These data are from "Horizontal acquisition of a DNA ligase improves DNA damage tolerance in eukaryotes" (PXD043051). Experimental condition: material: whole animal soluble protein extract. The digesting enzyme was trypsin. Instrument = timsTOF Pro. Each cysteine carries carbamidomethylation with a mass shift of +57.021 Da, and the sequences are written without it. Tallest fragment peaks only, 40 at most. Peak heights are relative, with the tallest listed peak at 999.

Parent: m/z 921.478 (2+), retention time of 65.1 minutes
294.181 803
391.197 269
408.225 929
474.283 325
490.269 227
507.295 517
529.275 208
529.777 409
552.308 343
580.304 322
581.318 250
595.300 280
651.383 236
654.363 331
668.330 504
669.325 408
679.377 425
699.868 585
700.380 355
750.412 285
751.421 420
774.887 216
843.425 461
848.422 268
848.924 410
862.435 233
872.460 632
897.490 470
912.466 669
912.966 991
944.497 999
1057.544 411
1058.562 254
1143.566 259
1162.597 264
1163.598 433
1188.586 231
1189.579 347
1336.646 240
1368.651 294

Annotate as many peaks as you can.
294.181 y2, 391.197 y3-NH3, 408.225 y3, 474.283 b4, 490.269 y4-NH3, 507.295 y4, 529.275 b10++, 654.363 y5, 668.330 b12++, 700.380 b6, 774.887 b14++, 848.422 b15++, 848.924 b15++ isotope, 872.460 b8, 912.466 prec-H2O++, 912.966 prec-NH3++, 1057.544 b10, 1188.586 b11

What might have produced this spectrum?
GFLRPETAQGMFVNFK
P(correct): 99%
Lower-ranked matches: none
Probably mixed in: VLTEHVAFPELEISEK, 2+, precursor 920.99. Ions: 679.377 b6, 750.412 b7, 897.490 b8, 944.497 y8, 1162.597 y10